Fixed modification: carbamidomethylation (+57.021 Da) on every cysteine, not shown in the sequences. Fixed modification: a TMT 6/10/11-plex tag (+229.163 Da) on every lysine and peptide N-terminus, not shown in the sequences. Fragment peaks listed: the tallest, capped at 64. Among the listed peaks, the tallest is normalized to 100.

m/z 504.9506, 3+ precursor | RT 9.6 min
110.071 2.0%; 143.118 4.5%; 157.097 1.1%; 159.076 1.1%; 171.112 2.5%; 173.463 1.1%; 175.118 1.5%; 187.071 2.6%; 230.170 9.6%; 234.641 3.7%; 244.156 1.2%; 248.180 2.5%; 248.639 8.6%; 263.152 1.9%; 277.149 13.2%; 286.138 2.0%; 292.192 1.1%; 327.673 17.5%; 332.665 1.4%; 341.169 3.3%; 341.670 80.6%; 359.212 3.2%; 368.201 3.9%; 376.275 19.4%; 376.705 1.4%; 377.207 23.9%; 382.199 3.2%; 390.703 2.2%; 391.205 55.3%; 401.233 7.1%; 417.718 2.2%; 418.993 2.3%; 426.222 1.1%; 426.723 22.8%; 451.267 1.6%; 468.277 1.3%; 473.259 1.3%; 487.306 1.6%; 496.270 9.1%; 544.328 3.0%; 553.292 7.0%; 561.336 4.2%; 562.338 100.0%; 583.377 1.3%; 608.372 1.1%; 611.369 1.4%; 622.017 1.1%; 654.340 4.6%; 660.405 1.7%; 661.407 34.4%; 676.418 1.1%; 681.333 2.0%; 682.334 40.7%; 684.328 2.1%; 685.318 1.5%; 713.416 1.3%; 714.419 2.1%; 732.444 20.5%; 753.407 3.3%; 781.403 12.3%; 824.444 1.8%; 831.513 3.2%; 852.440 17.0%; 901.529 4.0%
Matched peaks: 110.071 imm(H), 143.118 internal VA-CO, 157.097 internal VG, 159.076 internal GE-CO, 171.112 internal VA, 187.071 internal GE, 230.170 intact tag, 244.156 y2-H2O 2+, 248.639 b2 2+, 277.149 b3 2+, 286.138 internal GEV, 332.665 b4-H2O 2+, 341.670 b4 2+, 359.212 b1, 376.275 y1, 382.199 b5-H2O 2+, 391.205 b5 2+, 417.718 b6-H2O 2+, 426.723 b6 2+, 468.277 a2, 487.306 y2-H2O, 496.270 b2, 544.328 y3-H2O, 553.292 b3, 562.338 y3, 654.340 a4, 661.407 y4, 682.334 b4, 732.444 y5, 753.407 a5, 781.403 b5, 824.444 a6, 831.513 y6, 852.440 b6
Leading candidate: EHGEVAVGEK (0.99)
PTMs: only the fixed ones; Elemental formula: C60[13C]8H111N15[15N]2O21; Theoretical neutral mass: 1511.8350 Da; Cleavages seen: 8 of 9; Source protein: Ribosomal RNA-processing protein 43 (CTHT_0014300, G0S1P1); Location: 279-288

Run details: The sample was obtained from Thermochaetoides thermophila. Sample conditions: strain: CGMCC 3.17990; material: mycelium; medium: CCM medium; time: 3 days growth; temperature: 30, 50 and 55 °C mixed in one TMT set; fraction: 2. The sample was digested using trypsin. For these measurements the instrument was Q Exactive Plus and fragmentation was done by HCD.